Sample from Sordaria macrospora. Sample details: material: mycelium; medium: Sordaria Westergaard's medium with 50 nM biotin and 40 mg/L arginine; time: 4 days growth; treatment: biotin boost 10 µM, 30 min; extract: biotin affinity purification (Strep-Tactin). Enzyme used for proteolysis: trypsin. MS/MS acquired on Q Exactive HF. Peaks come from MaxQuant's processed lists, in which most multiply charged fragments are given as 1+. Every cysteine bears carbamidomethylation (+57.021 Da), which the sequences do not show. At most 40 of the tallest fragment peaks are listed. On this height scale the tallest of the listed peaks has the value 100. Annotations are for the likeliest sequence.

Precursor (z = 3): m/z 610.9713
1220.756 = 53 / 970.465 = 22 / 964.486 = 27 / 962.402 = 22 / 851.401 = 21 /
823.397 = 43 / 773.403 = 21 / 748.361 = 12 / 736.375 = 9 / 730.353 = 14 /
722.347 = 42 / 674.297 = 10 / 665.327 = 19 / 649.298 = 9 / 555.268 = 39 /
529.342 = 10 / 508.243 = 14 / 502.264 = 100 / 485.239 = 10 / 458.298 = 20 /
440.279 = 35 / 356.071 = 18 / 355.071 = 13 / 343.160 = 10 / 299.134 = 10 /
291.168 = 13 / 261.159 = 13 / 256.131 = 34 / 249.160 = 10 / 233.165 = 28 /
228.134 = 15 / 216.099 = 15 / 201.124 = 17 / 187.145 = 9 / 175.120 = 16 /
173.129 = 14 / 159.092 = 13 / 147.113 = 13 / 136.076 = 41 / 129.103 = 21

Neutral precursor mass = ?
It is 1829.892 Da, since (m/z − 1.00728) × 3 gives that value.

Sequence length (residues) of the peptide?
Length: 17 residues.

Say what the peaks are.
y1 = 147.113 | y3 = 291.168 | y5 = 502.264 | y6 = 665.327 | y7 = 722.347 | y8 = 823.397 | y9 = 970.465 | b2 = 216.099 | b6 = 649.298 | b7 = 748.361 | y1-H2O = 129.103 | y5-NH3 = 485.239 | b7-H2O = 730.353 | int(TV-CO) = 173.129 | int(TV) = 201.124 | int(LF-CO) = 233.165 | int(LF) = 261.159 | int(PNS) = 299.134 | immonium Y = 136.076

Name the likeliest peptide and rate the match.
SQQGFTVLFTGYPNSGK, 99%

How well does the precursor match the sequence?
The m/z should be 610.9722 in theory, so the error is -1.5 ppm.

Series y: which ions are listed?
y1, y3, y5, y6, y7, y8 and y9.